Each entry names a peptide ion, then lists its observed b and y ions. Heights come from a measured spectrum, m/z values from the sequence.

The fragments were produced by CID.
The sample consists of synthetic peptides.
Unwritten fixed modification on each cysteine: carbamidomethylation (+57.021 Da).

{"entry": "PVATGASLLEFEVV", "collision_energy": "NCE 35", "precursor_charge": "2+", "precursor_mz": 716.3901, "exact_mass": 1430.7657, "mass_to_charge": [1215.626, 939.515, 697.388, 810.472, 622.308, 735.392, 497.272, 935.508, 493.266, 1086.583, 1164.615, 268.166, 848.476, 584.304, 346.197, 217.155, 1314.694, 1063.567, 369.213, 1006.546, 426.235, 1235.652], "intensity": [999, 625, 601, 576, 459, 431, 383, 254, 235, 188, 156, 140, 105, 89, 70, 68, 45, 37, 35, 28, 23, 3], "label": ["b12", "b10", "b8", "b9", "y5", "y6", "b6", "y8", "y4", "b11", "y11", "b3", "y7", "b7", "y3", "y2", "b13", "y10", "b4", "y9", "b5", "y12"]}

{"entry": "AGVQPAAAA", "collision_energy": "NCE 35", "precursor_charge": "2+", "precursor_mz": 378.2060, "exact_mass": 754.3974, "mass_to_charge": [356.193, 666.357, 528.278, 595.320, 129.066, 161.092, 228.134, 684.367, 303.166, 627.346, 400.219, 453.246, 524.283, 232.129], "intensity": [999, 474, 217, 191, 79, 60, 37, 32, 28, 23, 20, 15, 4, 2], "label": ["b4", "b8", "y6", "b7", "b2", "y2", "b3", "y8", "y4", "y7", "y5", "b5", "b6", "y3"]}

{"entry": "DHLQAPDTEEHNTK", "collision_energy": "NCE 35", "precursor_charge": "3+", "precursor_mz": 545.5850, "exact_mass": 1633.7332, "mass_to_charge": [691.831, 429.701, 535.741, 635.289, 571.260, 628.305, 253.093, 499.262, 777.353, 366.177, 565.273, 760.360, 757.348, 744.821, 494.236, 362.203, 1070.475, 858.395, 250.135, 314.656, 637.276, 248.160, 973.422, 694.297, 379.177, 504.225, 1141.512, 439.704, 1136.485, 878.400, 1007.443, 331.666, 568.746, 283.140, 662.326, 389.180], "intensity": [999, 891, 549, 492, 394, 285, 215, 213, 140, 140, 137, 111, 106, 99, 98, 89, 88, 75, 56, 56, 55, 50, 50, 46, 33, 31, 31, 30, 30, 24, 15, 10, 10, 8, 8, 4], "label": ["y12++", "y7++", "y9++", "y11++", "y10++", "y5", "b2", "y4", "b7", "b3", "b5", "y13++", "y6", "b13++", "b4", "y3", "y9", "y7", "y4++", "y5++", "b11++", "y2", "y8", "b12++", "y6++", "b9++", "y10", "b8++", "b10", "b8", "b9", "b6++", "b10++", "b5++", "b6", "b7++"]}

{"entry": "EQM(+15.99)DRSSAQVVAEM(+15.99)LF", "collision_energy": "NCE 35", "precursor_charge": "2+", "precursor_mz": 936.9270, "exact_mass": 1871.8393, "mass_to_charge": [1247.568, 1148.500, 854.387, 797.845, 725.354, 1318.606, 626.285, 1447.648, 461.190, 1049.432, 824.422, 921.373, 426.206, 555.248, 952.481, 724.328, 659.806, 1023.518, 850.336, 676.272, 763.304, 1197.582, 808.376, 624.288, 1110.550, 1353.683, 279.170, 1615.745, 1468.710, 1594.684, 520.171, 405.144, 677.345, 872.406, 574.754, 734.859], "intensity": [999, 481, 442, 345, 328, 304, 287, 213, 173, 158, 137, 125, 86, 69, 67, 62, 50, 49, 48, 42, 32, 29, 24, 23, 19, 18, 14, 11, 9, 9, 6, 6, 4, 4, 3, 1], "label": ["b11", "b10", "b15++", "b14++", "y6", "b12", "y5", "b13", "b8++", "b9", "y7", "b8", "y3", "y4", "y8", "b13++", "b12++", "y9", "b7", "b5", "b6", "y11", "y14++", "b11++", "y10", "y12", "y2", "y14", "y13", "b14", "b4", "b3", "y12++", "y15++", "b10++", "y13++"]}

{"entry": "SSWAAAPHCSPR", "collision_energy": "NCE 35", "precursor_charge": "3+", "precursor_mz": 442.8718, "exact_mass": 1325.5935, "mass_to_charge": [576.748, 576.772, 483.732, 412.695, 377.177, 175.071, 175.119, 432.188, 328.650, 361.151, 448.214, 519.234, 503.225, 620.288, 753.346, 272.172, 359.204, 574.262, 656.293, 260.121, 528.222, 824.383, 671.315, 808.374, 895.420, 966.457, 180.106], "intensity": [999, 999, 927, 224, 221, 128, 128, 113, 76, 70, 61, 57, 47, 41, 22, 19, 16, 15, 15, 6, 4, 3, 2, 1, 1, 1, 1], "label": ["b11++", "y10++", "y9++", "y7++", "y6++", "b2", "y1", "b4", "y5++", "b3", "y8++", "y4", "b5", "y11++", "y6", "y2", "y3", "b6", "y5", "y4++", "b10++", "y7", "b7", "b8", "y8", "y9", "y3++"]}

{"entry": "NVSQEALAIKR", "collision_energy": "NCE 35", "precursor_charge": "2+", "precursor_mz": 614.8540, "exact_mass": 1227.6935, "mass_to_charge": [508.298, 1015.589, 671.456, 800.499, 487.335, 557.833, 558.252, 600.419, 928.557, 416.298, 214.119, 303.214, 813.410, 464.782, 926.494, 742.373, 629.289, 175.119, 429.209, 300.713, 301.151, 400.753, 1054.589, 336.232, 1114.658], "intensity": [999, 522, 275, 253, 226, 225, 225, 190, 145, 140, 107, 91, 59, 52, 49, 42, 29, 29, 21, 18, 18, 11, 8, 4, 2], "label": ["y9++", "y9", "y6", "y7", "y4", "y10++", "b5", "y5", "y8", "y3", "b2", "y2", "b8", "y8++", "b9", "b7", "b6", "y1", "b4", "y5++", "b3", "y7++", "b10", "y6++", "y10"]}

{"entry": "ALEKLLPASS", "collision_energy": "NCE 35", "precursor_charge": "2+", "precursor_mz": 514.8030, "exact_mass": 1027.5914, "mass_to_charge": [668.434, 361.172, 462.282, 836.524, 555.350, 474.256, 844.477, 193.082, 923.556, 185.128, 442.266, 715.435, 587.340, 765.487, 314.171, 418.766, 383.247, 422.742, 479.284, 264.119], "intensity": [999, 917, 260, 99, 84, 83, 70, 30, 26, 21, 18, 16, 11, 9, 9, 8, 6, 4, 4, 1], "label": ["b6", "y4", "b9++", "b8", "b5", "y5", "y8", "y2", "b9", "b2", "b4", "y7", "y6", "b7", "b3", "b8++", "b7++", "y8++", "y9++", "y3"]}

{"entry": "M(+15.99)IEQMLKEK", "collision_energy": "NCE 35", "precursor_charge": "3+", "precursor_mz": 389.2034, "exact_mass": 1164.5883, "mass_to_charge": [509.784, 445.727, 510.249, 518.228, 453.242, 147.113, 276.155, 404.250, 259.171, 324.691, 517.334, 261.127, 649.268, 388.720, 890.447, 648.375, 202.629, 762.352, 390.169, 776.433, 905.476, 1018.560], "intensity": [999, 520, 320, 240, 144, 143, 101, 99, 87, 71, 66, 60, 50, 26, 23, 18, 15, 14, 8, 2, 1, 1], "label": ["y8++", "b7++", "b8++", "b4", "y7++", "y1", "y2", "y3", "y4++", "y5++", "y4", "b2", "b5", "y6++", "b7", "y5", "y3++", "b6", "b3", "y6", "y7", "y8"]}

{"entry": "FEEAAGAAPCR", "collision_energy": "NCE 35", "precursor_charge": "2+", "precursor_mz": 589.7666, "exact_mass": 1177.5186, "mass_to_charge": [631.298, 432.202, 503.239, 747.331, 548.235, 676.294, 702.335, 902.415, 574.277, 277.118, 477.198, 773.372, 406.161, 605.257, 451.711, 1004.414, 335.150, 516.232, 844.384, 1031.458, 175.119, 351.671, 387.190, 316.153], "intensity": [999, 885, 691, 542, 424, 423, 360, 223, 214, 181, 180, 170, 128, 80, 44, 29, 12, 12, 11, 9, 7, 4, 3, 1], "label": ["y6", "y3", "y4", "b8", "b5", "b7", "y7", "y9", "y5", "b2", "b4", "y8", "b3", "b6", "y9++", "b10", "y2", "y10++", "b9", "y10", "y1", "y7++", "y8++", "y6++"]}